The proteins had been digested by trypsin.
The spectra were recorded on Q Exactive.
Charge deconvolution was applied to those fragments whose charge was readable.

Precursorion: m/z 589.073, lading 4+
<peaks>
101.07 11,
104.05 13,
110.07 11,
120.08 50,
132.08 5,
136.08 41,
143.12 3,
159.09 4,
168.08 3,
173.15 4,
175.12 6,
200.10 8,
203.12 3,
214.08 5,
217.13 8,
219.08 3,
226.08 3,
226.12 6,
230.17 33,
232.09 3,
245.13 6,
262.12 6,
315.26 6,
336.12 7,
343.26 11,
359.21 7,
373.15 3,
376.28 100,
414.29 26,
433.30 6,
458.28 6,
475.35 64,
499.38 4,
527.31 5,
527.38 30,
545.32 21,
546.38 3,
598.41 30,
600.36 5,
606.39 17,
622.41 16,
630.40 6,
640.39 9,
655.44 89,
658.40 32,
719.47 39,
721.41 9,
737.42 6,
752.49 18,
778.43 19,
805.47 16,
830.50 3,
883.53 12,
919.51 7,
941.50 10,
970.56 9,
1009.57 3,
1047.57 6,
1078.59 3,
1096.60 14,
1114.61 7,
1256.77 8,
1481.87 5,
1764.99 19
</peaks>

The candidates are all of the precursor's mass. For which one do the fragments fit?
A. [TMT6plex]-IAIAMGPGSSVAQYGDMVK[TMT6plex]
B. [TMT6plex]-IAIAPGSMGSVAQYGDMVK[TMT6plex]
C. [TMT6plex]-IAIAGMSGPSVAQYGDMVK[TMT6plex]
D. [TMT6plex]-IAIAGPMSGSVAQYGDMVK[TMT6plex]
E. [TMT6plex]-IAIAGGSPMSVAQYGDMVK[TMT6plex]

D
b and y ions matched in the spectrum: 12 for A, 13 for B, 12 for C, 15 for D and 12 for E.

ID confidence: 0.99
Matched peaks:
  376.28 y(1)
  655.44 b(5)
  475.35 y(2)
  136.08 immonium Y
  230.17 whole tag
  598.41 b(4)
  527.38 b(3)
  414.29 b(2)
  778.43 y(5)
  752.49 b(6)
  606.39 y(3)
  1096.60 b(10)-H2O
  104.05 immonium M
  883.53 b(7)
  343.26 b(1)
  101.07 immonium Q
  941.50 y(6)
  970.56 b(8)
  721.41 y(4)
  200.10 internal AQ
  336.12 internal YGD
  1114.61 b(10)
  315.26 a(1)
  226.12 internal AGP
  214.08 internal SGS-H2O
  499.38 a(3)
  373.15 internal GPMS
  1009.57 b(9)-H2O
  219.08 internal MS
  232.09 internal SGS